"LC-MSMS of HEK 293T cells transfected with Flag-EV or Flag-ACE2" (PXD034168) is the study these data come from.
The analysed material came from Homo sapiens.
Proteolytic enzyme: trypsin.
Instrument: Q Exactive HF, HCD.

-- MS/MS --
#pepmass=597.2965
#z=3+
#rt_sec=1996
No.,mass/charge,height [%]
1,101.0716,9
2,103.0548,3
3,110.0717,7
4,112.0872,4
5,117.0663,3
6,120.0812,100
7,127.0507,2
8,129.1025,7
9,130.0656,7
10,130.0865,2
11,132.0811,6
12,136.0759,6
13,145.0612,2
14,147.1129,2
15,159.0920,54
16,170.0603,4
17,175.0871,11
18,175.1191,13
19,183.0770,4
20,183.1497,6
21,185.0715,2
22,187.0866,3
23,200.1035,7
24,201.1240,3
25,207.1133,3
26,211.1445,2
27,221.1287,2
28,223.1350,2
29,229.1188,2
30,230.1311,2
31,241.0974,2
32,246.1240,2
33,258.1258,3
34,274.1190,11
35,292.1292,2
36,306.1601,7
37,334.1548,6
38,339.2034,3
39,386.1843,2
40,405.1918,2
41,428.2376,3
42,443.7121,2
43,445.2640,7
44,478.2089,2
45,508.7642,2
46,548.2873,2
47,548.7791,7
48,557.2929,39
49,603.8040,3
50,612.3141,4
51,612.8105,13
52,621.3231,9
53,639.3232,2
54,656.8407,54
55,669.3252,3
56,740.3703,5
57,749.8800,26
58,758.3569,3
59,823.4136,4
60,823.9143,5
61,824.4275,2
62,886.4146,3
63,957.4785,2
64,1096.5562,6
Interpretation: GSFWAQPLQNTDNRR (near certain, 99%)
Modified residues: none; Elemental formula: C77H116N26O24; Monoisotopic mass: 1788.8656 Da; Precursor mass error: +1.2 ppm; Share of listed intensity explained: 83%; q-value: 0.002; Organism: Homo sapiens; Neutral mass: 1788.868 Da; Specificity: one end was not made by the enzyme
Ion assignments:
immonium F 120.08
y11^2 656.84
immonium W 159.09
y9^2 557.29
y12^2 749.88
y1 175.12
y10-17^2 612.81
b3-18 274.12
y10^2 621.32
immonium Q 101.07
int FW-28 306.16
y3 445.26
int AQ 200.10
y9-17^2 548.78
int FW 334.15
y9-17 1096.56
int PL-28 183.15
y13^2 isotope 823.91
y13^2 823.41
y10-18^2 612.31
immonium R-17 112.09
y6-17 758.36
a2 117.07
int PLQNTD 669.33
y7-17 886.41
int WA 258.13
int QPL 339.20
y3-17 428.24
int WA-28 230.13
b2 145.06
b4 478.21
int WAQ 386.18
y9-18^2 548.29
b3 292.13
int PL 211.14
int FWA 405.19
y3^2 223.14
b2-18 127.05
y7-17^2 443.71
y8^2 508.76